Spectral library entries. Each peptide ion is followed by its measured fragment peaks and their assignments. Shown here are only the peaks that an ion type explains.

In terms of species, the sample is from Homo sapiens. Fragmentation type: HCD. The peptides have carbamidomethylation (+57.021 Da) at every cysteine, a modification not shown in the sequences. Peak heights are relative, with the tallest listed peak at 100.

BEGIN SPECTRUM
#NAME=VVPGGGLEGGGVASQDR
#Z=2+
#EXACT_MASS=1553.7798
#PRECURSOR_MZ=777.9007
678.829; 100 (y15^2+)
846.404; 87 (y9)
975.451; 48 (y10)
382.209; 27 (int PGGGL)
171.149; 26 (a2)
1356.659; 23 (y15)
269.124; 23 (int PGGG)
175.119; 21 (y1)
789.384; 19 (y8)
155.081; 18 (int PG)
511.250; 18 (int PGGGLE)
576.274; 18 (y5)
1259.599; 17 (y14)
212.103; 13 (int PGG)
505.234; 7 (y4)
1202.589; 7 (y13)
669.818; 7 (y15-H2O^2+)
228.135; 5 (int GGL)
199.144; 5 (b2)
1145.544; 5 (y12)
301.112; 5 (int EGGG)
1088.522; 5 (y11)
732.367; 4 (y7)
675.330; 4 (y6)
418.201; 4 (y3)
285.156; 4 (int GGGL)
311.171; 4 (int VPGG)
END SPECTRUM
Posterior probability: 99%